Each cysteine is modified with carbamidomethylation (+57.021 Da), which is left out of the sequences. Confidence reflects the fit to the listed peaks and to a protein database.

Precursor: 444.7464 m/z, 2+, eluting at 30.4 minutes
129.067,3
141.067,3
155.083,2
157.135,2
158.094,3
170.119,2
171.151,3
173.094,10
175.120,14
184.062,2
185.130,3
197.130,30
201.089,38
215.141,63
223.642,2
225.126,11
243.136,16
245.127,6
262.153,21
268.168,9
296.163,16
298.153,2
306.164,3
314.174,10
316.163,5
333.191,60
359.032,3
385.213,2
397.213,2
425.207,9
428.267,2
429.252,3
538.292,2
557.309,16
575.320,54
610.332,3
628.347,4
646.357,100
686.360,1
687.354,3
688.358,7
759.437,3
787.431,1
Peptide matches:
- ELAELASR - 99%
Calculated monoisotopic mass: 887.4712 Da | Precursor error: +7.9 ppm | Intensity explained: 86% | Backbone bonds with an ion: 7 of 7 | Source protein: G protein-activated inward rectifier potassium channel 2 (KCNJ6, P48051) | Position in protein: 369-376 | Neutral mass: 887.478 Da | Order taken from the database: none
Ions assigned: int. LA-CO at 157.14, y1-NH3+ at 158.09, int. AE-CO at 173.09, y1+ at 175.12, int. LA at 185.13, int. AE at 201.09, a2+ at 215.14, y4++ at 223.64, b2-H2O+ at 225.13, b2+ at 243.14, y2-NH3+ at 245.13, y2+ at 262.15, b3-H2O+ at 296.16, b3+ at 314.17, y3-NH3+ at 316.16, y3+ at 333.19, int. AELA at 385.21, b4-H2O+ at 425.21, y4-H2O+ at 428.27, y4-NH3+ at 429.25, b5-H2O+ at 538.29, y5-H2O+ at 557.31, y5+ at 575.32, y6-H2O+ at 628.35, y6+ at 646.36, y7+ at 759.44

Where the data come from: The sample was obtained from Homo sapiens. The digest was prepared with trypsin. Fragmented by HCD.